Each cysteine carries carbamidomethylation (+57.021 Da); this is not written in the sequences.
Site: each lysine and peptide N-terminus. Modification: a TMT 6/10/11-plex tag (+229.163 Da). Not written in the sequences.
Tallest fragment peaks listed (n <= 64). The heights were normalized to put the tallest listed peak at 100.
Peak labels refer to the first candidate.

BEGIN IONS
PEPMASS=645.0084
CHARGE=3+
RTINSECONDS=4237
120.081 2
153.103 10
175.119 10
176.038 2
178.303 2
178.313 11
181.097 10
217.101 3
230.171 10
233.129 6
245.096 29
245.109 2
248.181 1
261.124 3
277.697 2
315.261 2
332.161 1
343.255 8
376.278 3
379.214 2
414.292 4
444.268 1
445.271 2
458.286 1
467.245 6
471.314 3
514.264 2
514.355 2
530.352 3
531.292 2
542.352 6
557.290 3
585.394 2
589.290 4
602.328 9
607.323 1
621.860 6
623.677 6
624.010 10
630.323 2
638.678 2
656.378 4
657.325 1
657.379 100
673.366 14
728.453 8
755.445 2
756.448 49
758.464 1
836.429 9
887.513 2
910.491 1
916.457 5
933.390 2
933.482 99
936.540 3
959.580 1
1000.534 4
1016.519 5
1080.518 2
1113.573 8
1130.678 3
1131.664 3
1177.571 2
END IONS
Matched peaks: y1 (175.119), y4 (531.292), y5 (602.328), y6 (673.366), y7 (836.429), y8 (933.482), y8++ (467.245), y9 (1080.518), y10 (1177.571), y10++ (589.290), b1 (343.255), b2 (414.292), b3 (471.314), b4 (542.352), b5 (657.379), b6 (756.448), b8 (1000.534), y4-NH3 (514.264), y8-NH3 (916.457), y9-CH4SO (1016.519), y10-CH4SO (1113.573), y10-CH4SO++ (557.290), b8-CH4SO (936.540), a1 (315.261), a4 (514.355), a6 (728.453), parent-CH4SO+++ (623.677), int. PM(ox)-CO (217.101), int. PY-CO (233.129), int. PM(ox) (245.096), int. PY (261.124), int. PYA (332.161), int. PYAANL (630.323), whole tag (230.171), parent-CH4SO+++ 13C (624.010)
Assignment: IAGADVPM(ox)PYAANLER
Posterior probability: 99%
PTMs: oxidation on M8
Formula: C82[13C]4H138N21[15N]O26S
Theoretical neutral mass: 1931.9978 Da
Error: +2.9 ppm
Intensity explained: 83%
Bond coverage: 13 of 15
Order not fixed by the main ion series: N13-E15

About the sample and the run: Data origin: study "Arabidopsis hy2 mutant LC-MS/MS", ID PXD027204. The sample under study is from Arabidopsis thaliana. Seedlings lysed in urea/SDS buffer, FASP digestion, TMT6 labelling, offline pre-fractionation on Ultimate 3000, nano-LC-MS/MS on Orbitrap Fusion Lumos with EASY-nLC; Proteome Discoverer 2.1 and Scaffold Q+. Conditions of this sample: strain: Col-4; material: seedlings; genotype: wild type; medium: half-strength Murashige and Skoog, 1% sucrose, agar; fraction: 5. enzyme=trypsin. Which instrument and fragmentation? Orbitrap Fusion Lumos and HCD.